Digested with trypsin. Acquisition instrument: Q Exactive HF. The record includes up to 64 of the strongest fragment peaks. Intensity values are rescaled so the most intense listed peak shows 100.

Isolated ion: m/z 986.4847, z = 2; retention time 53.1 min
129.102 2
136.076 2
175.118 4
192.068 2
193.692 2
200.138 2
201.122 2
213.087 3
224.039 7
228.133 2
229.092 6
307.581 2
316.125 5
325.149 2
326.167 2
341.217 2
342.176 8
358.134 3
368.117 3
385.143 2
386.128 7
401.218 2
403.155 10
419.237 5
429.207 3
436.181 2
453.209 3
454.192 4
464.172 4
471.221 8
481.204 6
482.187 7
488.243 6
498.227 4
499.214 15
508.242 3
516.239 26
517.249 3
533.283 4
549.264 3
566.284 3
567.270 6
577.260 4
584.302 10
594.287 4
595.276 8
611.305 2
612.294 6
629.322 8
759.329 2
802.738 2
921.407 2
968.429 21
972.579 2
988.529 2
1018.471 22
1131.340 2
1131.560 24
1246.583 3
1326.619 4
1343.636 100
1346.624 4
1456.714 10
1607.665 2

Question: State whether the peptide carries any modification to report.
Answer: No, there is none to report.

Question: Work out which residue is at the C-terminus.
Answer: Arginine (R)

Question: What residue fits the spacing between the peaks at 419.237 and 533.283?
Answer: Taking the difference yields 114.046, in agreement with asparagine (N), residue mass 114.043.

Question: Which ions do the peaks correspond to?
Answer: 1343.636 y11; 516.239 b5; 1131.560 y9; 1018.471 y8; 499.214 b5-17; 1456.714 y12; 403.155 b4; 629.322 b6; 342.176 int. NNL; 386.128 b4-17; 488.243 a5; 612.294 b6-17; 229.092 int. NN; 419.237 y3; 316.125 int. SNN; 1326.619 y11-17; 498.227 b5-18; 533.283 y4; 175.118 y1; 429.207 int. SNNL; 213.087 int. PD; 566.284 y9(2+); 1246.583 y10; 385.143 b4-18; 228.133 int. NL; 200.138 int. NL-28; 326.167 int. LPD; 611.305 b6-18; 341.217 int. NLL

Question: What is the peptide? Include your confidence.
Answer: SSNNLLPDLPMQENPFR, almost certain, 99%

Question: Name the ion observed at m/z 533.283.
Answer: The peak at m/z 533.283 is the ion y4, which here means the last 4 residues (NPFR), charge 1+.

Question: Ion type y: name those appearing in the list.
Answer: y1, y3, y4, y8, y9, y10, y11 and y12.